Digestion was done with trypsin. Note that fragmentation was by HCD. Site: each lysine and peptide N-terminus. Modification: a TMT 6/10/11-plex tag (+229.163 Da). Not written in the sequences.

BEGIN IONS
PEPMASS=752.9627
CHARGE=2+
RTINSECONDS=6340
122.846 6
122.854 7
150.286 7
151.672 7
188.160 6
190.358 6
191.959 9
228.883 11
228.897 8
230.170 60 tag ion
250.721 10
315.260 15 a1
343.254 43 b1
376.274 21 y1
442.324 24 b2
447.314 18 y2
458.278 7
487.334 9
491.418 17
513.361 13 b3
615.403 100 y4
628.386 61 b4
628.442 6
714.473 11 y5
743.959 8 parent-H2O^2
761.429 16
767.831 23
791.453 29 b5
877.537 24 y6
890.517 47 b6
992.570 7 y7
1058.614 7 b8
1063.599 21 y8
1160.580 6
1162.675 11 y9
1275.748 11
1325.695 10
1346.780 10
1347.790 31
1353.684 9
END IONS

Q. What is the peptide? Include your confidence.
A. LVADYVPAAK
ID confidence: firm